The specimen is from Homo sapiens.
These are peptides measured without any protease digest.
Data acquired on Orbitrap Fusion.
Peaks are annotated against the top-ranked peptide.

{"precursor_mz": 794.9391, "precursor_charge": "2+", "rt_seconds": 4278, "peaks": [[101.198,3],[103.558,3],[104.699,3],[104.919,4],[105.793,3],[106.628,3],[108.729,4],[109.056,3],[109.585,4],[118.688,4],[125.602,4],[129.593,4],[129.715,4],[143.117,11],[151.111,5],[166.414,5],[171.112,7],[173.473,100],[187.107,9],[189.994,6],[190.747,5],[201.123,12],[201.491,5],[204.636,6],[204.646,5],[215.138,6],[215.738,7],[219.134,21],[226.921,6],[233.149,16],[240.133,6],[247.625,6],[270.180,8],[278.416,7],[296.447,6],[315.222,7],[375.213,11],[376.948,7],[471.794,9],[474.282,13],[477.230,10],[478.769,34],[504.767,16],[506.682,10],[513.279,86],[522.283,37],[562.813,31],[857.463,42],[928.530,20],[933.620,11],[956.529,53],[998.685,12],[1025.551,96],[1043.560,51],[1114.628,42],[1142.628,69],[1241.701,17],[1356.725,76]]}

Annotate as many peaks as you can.
y2 at 233.149 | b3 at 375.213 | b4 at 474.282 | b8 at 857.463 | b9 at 956.529 | b9++ at 478.769 | b10 at 1043.560 | b10++ at 522.283 | b11 at 1142.628 | b12 at 1241.701 | b13 at 1356.725 | y2-H2O at 215.138 | b10-H2O at 1025.551 | b10-H2O++ at 513.279 | b11-H2O++ at 562.813 | a9 at 928.530 | a11 at 1114.628 | internal-VS at 187.107

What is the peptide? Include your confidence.
AFRVPTANVSVVDLT
Chance of being right: 99%

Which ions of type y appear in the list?
y2.

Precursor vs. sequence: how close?
Theoretical m/z 794.9383; mass error +1.0 ppm.

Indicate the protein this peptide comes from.
Glyceraldehyde-3-phosphate dehydrogenase (GAPDH, P04406), residues 232 to 246.